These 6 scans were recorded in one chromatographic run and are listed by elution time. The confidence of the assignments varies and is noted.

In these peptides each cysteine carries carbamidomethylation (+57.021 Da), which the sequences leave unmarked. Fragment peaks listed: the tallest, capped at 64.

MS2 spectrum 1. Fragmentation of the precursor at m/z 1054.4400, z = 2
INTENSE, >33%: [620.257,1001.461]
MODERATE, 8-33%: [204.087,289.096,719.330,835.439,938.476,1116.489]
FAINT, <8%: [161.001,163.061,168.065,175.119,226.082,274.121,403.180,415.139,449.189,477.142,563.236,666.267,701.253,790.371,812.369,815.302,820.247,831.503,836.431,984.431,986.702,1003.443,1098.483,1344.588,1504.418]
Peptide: LCQCSDN[+0.9840]IDPNAVGNCNR (prob. 0.65); LCQCSDNIDPNAVGNCNR as its M+1 isotope (prob. 0.30)
The extra dalton could be deamidation or an isotope peak.
Ions assigned, taking the likeliest candidate:
175.119 → y1
449.189 → y3
563.236 → y4
620.257 → y5
719.330 → y6
790.371 → y7
1001.461 → y9
1116.489 → y10
1344.588 → y12
274.121 → b2
984.431 → y9-NH3
1098.483 → y10-H2O
289.096 → internal CQ

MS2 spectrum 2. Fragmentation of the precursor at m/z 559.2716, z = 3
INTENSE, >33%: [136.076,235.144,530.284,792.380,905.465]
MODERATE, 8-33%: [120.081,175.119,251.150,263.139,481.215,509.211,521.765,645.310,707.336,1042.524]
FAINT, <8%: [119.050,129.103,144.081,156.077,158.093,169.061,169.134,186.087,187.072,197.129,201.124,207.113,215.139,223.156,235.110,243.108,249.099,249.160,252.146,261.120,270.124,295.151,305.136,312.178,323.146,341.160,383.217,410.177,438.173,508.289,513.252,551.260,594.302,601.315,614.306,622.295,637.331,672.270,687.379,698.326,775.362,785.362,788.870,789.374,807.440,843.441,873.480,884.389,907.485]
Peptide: VYAN[+0.9840]GQHLFDFAHR (prob. 0.99)
Ions assigned:
175.119 → y1
312.178 → y2
383.217 → y3
530.284 → y4
645.310 → y5
792.380 → y6
905.465 → y7
1042.524 → y8
521.765 → y8++
614.306 → y10++
707.336 → y12++
788.870 → y13++
263.139 → b2
158.093 → y1-NH3
295.151 → y2-NH3
513.252 → y4-NH3
698.326 → y12-H2O++
235.144 → a2
186.087 → internal GQ
187.072 → internal AN[+0.9840]
207.113 → internal YA-CO
223.156 → internal HL-CO
235.110 → internal YA
251.150 → internal HL
323.146 → internal GQH
438.173 → internal N[+0.9840]GQH
120.081 → imm. F
136.076 → imm. Y
789.374 → y13++ iso1

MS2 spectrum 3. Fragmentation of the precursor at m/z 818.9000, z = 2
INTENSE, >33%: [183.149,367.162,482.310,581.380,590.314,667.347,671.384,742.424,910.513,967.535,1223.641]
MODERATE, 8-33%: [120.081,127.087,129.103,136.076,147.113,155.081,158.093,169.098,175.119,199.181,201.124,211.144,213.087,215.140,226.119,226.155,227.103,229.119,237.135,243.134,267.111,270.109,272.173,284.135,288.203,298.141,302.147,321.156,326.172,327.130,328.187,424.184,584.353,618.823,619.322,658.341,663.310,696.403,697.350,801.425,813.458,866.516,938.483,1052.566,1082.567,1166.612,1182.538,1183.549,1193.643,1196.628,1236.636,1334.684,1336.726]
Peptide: [+43.0058]-MEPGPDGPAASGPAAIR (prob. 0.90)
Ions assigned:
175.119 → y1
288.203 → y2
584.353 → y6
671.384 → y7
742.424 → y8
813.458 → y9
910.513 → y10
967.535 → y11
1082.567 → y12
590.314 → y13++
1236.636 → y14
618.823 → y14++
667.347 → y15++
158.093 → y1-NH3
658.341 → y15-H2O++
226.119 → internal GPA
270.109 → internal GPD
327.130 → internal GPDG
367.162 → internal PGPD
424.184 → internal PGPDG
619.322 → y14++ iso1

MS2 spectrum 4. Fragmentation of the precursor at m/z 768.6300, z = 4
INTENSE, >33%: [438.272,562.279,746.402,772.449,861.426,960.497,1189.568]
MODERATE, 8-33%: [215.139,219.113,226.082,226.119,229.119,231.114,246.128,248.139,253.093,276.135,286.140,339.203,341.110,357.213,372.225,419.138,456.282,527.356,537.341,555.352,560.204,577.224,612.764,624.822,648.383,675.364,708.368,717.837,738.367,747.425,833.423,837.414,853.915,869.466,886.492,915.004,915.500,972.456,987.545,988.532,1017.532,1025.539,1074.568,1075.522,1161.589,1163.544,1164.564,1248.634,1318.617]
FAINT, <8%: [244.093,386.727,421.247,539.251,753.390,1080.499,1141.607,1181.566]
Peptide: QFCLQN[+0.9840]AQHDPLLTGVSSSTNPFRPQK (prob. 0.30); QFCLQ[+0.9840]NAQHDPLLTGVSSSTNPFRPQK (prob. 0.20); QFCLQNAQ[+0.9840]HDPLLTGVSSSTNPFRPQK (prob. 0.20); Q[+0.9840]FCLQNAQHDPLLTGVSSSTNPFRPQK (prob. 0.15); something else (prob. 0.15)
Localization is not certain.
Ions assigned, taking the likeliest candidate:
372.225 → y3
772.449 → y6
386.727 → y6++
886.492 → y7
987.545 → y8
1074.568 → y9
1248.634 → y11
624.822 → y11++
753.390 → y14++
915.004 → y17++
276.135 → b2
869.466 → y7-NH3
419.138 → b3-NH3
248.139 → a2
915.500 → y17++ iso1

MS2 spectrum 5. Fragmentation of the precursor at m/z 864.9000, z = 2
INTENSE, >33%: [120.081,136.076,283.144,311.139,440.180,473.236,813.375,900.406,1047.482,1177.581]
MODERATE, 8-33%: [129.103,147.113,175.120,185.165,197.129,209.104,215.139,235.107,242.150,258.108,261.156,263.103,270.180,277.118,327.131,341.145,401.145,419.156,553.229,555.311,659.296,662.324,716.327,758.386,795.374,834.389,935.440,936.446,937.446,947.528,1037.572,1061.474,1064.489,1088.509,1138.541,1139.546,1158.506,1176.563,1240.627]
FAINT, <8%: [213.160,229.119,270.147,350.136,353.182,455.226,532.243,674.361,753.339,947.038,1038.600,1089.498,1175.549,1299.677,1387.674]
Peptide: YFEIQFSPGGEPDGGK as its M+1 isotope (prob. 0.90)
Ions assigned:
147.113 → y1
261.156 → y3
473.236 → y5
659.296 → y7
716.327 → y8
813.375 → y9
900.406 → y10
1047.482 → y11
311.139 → b2
440.180 → b3
129.103 → y1-H2O
455.226 → y5-H2O
1158.506 → y12-NH3
283.144 → a2
235.107 → internal FS
242.150 → internal IQ
277.118 → internal FE
327.131 → internal PDGG
341.145 → internal PGGE
553.229 → internal PGGEPD
120.081 → imm. F
136.076 → imm. Y

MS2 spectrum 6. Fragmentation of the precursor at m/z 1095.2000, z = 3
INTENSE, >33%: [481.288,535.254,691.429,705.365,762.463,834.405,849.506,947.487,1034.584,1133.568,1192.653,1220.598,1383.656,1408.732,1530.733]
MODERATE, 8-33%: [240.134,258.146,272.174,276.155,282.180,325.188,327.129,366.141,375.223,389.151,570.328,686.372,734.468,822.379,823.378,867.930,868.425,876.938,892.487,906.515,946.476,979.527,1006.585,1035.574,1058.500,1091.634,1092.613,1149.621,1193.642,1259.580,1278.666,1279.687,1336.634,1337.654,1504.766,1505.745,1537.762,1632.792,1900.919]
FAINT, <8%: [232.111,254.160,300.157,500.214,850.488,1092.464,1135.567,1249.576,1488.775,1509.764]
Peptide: RPLNPLASGQGTSEENTFYSWLEGLCVEK as its M+1 isotope (prob. 0.90)
Ions assigned:
276.155 → y2
375.223 → y3
535.254 → y4
705.365 → y6
834.405 → y7
947.487 → y8
1133.568 → y9
1220.598 → y10
1383.656 → y11
1530.733 → y12
254.160 → b2
481.288 → b4
691.429 → b6
762.463 → b7
849.506 → b8
906.515 → b9
1034.584 → b10
1192.653 → b12
1279.687 → b13
1408.732 → b14
1537.762 → b15
876.938 → b17++
258.146 → y2-H2O
867.930 → b17-H2O++
868.425 → b17-NH3++
734.468 → a7
1006.585 → a10
1509.764 → a15
282.180 → internal PLA
300.157 → internal LEG
325.188 → internal PLN
389.151 → internal CVE

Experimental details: Sampled organism(s): Homo sapiens. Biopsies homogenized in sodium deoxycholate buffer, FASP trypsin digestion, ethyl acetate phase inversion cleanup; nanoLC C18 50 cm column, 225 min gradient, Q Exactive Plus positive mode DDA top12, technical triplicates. Experimental condition: material: colon mucosa biopsy (sigmoid); clinical group: ulcerative colitis (non-inflamed tissue); method: nanoLC C18, Q Exactive Plus, positive DDA, label-free. Protease for the digest: trypsin. MS2 fragmentation method: HCD.